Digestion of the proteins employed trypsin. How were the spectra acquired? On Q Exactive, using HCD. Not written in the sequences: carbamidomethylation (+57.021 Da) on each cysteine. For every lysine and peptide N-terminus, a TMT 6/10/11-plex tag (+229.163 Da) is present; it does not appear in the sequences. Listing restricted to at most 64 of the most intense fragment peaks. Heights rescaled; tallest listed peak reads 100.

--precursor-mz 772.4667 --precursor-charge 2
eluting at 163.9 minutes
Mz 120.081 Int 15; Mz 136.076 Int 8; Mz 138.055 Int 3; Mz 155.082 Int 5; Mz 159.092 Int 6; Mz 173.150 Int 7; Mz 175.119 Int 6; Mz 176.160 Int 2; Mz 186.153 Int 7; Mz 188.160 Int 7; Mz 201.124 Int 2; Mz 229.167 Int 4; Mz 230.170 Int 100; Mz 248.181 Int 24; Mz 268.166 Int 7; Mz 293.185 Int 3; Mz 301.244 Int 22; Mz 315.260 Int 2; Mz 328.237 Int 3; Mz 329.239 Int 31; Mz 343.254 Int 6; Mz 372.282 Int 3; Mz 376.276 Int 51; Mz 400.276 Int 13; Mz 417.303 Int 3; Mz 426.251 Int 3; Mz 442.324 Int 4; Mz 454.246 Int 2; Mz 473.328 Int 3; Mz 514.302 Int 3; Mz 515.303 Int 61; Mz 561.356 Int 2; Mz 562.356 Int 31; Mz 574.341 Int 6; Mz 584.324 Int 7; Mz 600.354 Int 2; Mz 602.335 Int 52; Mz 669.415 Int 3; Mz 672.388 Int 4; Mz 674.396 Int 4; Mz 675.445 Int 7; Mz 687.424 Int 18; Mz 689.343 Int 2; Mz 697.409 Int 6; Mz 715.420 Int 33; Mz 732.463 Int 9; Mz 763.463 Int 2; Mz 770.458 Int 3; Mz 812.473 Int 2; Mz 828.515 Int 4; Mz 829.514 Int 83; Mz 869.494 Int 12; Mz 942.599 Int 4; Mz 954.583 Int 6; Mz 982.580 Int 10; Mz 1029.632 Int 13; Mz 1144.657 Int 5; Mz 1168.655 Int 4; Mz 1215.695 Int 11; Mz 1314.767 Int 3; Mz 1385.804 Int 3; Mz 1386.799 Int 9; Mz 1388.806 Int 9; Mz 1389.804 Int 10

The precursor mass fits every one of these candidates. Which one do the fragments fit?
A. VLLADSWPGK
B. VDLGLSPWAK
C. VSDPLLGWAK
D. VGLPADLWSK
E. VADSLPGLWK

VADSLPGLWK, option E. The matched b and y ions number 6 for A, 4 for B, 4 for C, 4 for D and 18 for E.

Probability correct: 0.99
Identified fragments: internal PG = 155.08; imm. W = 159.09; internal SL = 201.12; whole tag = 230.17; internal LPG = 268.17; a1 = 301.24; b1 = 329.24; a2 = 372.28; y1 = 376.28; b2 = 400.28; internal PGLW = 454.25; b3 = 515.30; y2 = 562.36; a4 = 574.34; b4-H2O = 584.32; b4 = 602.34; y3 = 675.45; a5 = 687.42; b5-H2O = 697.41; b5 = 715.42; y4 = 732.46; precursor-H2O++ = 763.46; b6 = 812.47; y5 = 829.51; b7 = 869.49; y6 = 942.60; a8 = 954.58; b8 = 982.58; y7 = 1029.63; y8 = 1144.66; b9 = 1168.66; y9 = 1215.70